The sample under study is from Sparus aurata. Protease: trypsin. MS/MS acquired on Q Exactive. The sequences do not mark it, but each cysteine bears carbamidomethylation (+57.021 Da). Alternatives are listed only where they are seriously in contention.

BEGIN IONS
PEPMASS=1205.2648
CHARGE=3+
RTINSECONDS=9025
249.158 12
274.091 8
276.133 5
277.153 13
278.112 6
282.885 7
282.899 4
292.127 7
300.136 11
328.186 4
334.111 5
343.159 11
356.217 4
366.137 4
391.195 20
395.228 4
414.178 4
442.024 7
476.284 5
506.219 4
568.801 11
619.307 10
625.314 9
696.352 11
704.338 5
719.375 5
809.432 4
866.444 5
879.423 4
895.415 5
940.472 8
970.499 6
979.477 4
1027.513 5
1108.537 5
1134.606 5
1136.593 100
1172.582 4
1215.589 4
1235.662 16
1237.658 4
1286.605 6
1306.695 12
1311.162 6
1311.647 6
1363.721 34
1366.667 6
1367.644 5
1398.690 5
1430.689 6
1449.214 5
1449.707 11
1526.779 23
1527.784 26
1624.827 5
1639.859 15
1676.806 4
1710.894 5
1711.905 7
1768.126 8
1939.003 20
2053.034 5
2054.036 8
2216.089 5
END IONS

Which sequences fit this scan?
  LYNLDVFQYELYNPMALYGAVPVMLAHNAQR [very strong, 99%]

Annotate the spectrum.
625.314 -> y5, 696.352 -> y6 +A, 809.432 -> y7 +L, 940.472 -> y8 +M, 1136.593 -> y10 +PV, 568.801 -> y10^2, 1235.662 -> y11 +V, 1306.695 -> y12 +A, 1363.721 -> y13 +G, 1526.779 -> y14 +Y, 1639.859 -> y15 +L, 1710.894 -> y16 +A, 1939.003 -> y18 +PM, 2053.034 -> y19 +N, 2216.089 -> y20 +Y, 1311.162 -> y23^2 +YEL, 277.153 -> b2 +LY, 391.195 -> b3 +N, 619.307 -> b5 +LD, 1398.690 -> b11, 1366.667 -> y24-NH3^2, 249.158 -> a2, 276.133 -> int(FQ), 278.112 -> int(YN), 292.127 -> int(QY), 300.136 -> int(PMA), 328.186 -> int(LDV), 343.159 -> int(NLD), 414.178 -> int(NPMA), 506.219 -> int(YNLD), 1527.784 -> y14 isotope, 1711.905 -> y16 isotope, 2054.036 -> y19 isotope

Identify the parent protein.
Neutral alpha-glucosidase AB (GANAB, A0A671WPC5), residues 288 to 318.

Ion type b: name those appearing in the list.
b2, b3, b5 and b11.

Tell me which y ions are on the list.
y5, y6, y7, y8, y10, y11, y12, y13, y14, y15, y16, y18, y19, y20 and y23.